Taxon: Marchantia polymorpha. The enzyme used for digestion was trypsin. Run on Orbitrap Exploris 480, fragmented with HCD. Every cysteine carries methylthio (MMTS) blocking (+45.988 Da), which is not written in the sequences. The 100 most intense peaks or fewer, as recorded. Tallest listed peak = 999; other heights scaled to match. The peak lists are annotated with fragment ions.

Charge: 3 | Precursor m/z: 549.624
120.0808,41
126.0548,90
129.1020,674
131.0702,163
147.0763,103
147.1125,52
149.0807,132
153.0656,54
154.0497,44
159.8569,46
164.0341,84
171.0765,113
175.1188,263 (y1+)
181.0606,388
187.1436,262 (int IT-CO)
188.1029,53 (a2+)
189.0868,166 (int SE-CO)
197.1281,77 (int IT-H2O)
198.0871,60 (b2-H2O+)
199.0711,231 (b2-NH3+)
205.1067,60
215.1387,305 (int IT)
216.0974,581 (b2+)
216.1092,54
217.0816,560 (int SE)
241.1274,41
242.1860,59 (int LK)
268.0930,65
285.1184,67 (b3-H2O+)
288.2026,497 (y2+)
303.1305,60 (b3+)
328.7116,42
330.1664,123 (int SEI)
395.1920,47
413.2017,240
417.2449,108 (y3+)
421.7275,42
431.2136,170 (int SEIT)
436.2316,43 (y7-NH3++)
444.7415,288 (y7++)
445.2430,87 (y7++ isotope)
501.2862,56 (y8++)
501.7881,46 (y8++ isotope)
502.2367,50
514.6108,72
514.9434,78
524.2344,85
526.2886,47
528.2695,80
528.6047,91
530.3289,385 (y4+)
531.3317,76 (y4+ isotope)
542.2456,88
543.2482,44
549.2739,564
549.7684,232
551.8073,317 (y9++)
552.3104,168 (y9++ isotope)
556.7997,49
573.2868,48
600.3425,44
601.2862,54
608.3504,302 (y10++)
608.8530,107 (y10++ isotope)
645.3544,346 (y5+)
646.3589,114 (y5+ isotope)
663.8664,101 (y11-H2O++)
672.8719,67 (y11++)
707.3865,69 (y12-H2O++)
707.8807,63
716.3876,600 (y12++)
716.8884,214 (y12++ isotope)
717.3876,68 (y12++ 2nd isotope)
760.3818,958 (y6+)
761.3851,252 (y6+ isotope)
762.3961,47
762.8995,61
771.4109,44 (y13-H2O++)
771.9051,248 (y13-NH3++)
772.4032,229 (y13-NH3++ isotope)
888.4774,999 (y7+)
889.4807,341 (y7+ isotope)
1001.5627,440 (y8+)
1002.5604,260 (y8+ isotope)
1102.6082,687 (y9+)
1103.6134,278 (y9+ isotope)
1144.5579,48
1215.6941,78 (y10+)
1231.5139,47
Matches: {"SQSEITLKDDLELR": "99%"}
Mods: none; Chemical formula: C69H119N19O27; Calculated mass: 1645.8523 Da; Cleavages seen: 12 of 13; Protein: Uncharacterized protein (AXG93_1712s1150, A0A176VYW6); Organism: Marchantia polymorpha; Residues the ladder does not order: S1-Q2